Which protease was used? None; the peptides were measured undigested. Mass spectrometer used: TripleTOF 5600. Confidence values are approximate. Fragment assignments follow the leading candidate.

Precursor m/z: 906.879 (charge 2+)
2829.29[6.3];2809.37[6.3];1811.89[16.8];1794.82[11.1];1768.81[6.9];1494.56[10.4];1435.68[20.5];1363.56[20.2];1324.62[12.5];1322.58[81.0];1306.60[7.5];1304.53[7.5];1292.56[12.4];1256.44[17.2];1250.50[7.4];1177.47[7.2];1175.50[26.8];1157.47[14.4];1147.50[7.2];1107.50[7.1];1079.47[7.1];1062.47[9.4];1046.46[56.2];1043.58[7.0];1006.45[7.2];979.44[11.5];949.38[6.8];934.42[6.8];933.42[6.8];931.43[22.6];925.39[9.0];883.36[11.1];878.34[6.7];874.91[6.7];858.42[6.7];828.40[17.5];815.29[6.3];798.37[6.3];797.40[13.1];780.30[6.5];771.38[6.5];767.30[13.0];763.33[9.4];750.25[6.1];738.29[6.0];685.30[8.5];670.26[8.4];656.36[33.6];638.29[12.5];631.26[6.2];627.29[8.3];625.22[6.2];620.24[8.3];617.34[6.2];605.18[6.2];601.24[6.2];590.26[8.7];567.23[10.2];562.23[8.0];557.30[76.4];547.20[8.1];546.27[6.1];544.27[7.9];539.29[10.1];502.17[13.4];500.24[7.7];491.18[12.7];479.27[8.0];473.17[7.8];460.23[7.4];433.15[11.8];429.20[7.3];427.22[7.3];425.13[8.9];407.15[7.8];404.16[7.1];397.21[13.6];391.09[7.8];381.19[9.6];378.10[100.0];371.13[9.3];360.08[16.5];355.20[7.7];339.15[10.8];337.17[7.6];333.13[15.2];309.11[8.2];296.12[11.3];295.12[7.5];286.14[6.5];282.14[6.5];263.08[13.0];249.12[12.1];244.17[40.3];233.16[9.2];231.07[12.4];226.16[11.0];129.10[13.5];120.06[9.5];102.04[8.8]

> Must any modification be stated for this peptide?
Yes, it has oxidation on M3.

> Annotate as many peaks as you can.
244.17 → y2 +PK
460.23 → y4 +SE
557.30 → y5 +P
656.36 → y6 +V
771.38 → y7 +D
828.40 → y8 +G
931.43 → y9 +C
1046.46 → y10 +D
1175.50 → y11 +E
1322.58 → y12 +F
1435.68 → y13 +I
231.07 → b2 +DD
378.10 → b3 +M(+15.99)
491.18 → b4 +I
767.30 → b6 +FE
1256.44 → b11
129.10 → y1-18
226.16 → y2-18
355.20 → y3-18
539.29 → y5-18
1157.47 → y11-18
1304.53 → y12-18
360.08 → b3-18
473.17 → b4-18
620.24 → b5-18
263.08 → int. DM(+15.99)
391.09 → int. DCGD

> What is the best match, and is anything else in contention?
DDM(+15.99)IFEDCGDVPSEPK
Confidence in the match: 99%
Other possibilities: none

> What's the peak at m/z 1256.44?
Ion b11 is the peak at m/z 1256.44: the first 11 residues (DDMIFEDCGDV), charge 1+.

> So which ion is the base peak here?
You are looking at b3 at m/z 378.10, which corresponds to the first 3 residues (DDM), charge 1+.